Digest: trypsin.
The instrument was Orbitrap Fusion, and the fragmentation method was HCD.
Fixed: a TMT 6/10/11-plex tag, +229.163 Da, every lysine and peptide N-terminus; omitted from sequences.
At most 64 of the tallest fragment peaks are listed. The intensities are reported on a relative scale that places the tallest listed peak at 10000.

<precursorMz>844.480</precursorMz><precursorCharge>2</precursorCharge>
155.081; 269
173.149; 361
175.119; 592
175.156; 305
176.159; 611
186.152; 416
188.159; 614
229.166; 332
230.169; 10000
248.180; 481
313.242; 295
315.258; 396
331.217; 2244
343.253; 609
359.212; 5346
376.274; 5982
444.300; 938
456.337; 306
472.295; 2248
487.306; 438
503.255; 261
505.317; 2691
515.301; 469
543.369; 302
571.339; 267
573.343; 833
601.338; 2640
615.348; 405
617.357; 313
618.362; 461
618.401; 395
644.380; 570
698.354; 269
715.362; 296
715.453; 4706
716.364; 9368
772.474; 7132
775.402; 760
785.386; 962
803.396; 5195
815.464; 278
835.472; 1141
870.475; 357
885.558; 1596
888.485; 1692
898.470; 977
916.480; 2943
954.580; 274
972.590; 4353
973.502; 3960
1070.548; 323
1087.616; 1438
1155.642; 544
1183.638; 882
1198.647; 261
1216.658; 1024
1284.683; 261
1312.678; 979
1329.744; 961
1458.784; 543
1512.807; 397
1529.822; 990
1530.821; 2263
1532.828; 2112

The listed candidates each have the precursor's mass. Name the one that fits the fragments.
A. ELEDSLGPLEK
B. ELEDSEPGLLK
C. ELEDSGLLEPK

It's A: ELEDSLGPLEK. How many b and y ions does each candidate match? 20 for A, 12 for B and 14 for C.

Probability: 99%
Marked peaks: 155.08 = int GP, 230.17 = intact tag, 331.22 = a1, 359.21 = b1, 376.27 = y1, 444.30 = a2, 472.30 = b2, 487.31 = y2-H2O, 505.32 = y2, 573.34 = a3, 601.34 = b3, 618.40 = y3, 698.35 = b4-H2O, 715.45 = y4, 716.36 = b4, 772.47 = y5, 775.40 = a5, 785.39 = b5-H2O, 803.40 = b5, 835.47 = parent-H2O(2+), 885.56 = y6, 888.49 = a6, 898.47 = b6-H2O, 916.48 = b6, 954.58 = y7-H2O, 972.59 = y7, 973.50 = b7, 1070.55 = b8, 1087.62 = y8, 1155.64 = a9, 1183.64 = b9, 1198.65 = y9-H2O, 1216.66 = y9, 1284.68 = a10, 1312.68 = b10, 1329.74 = y10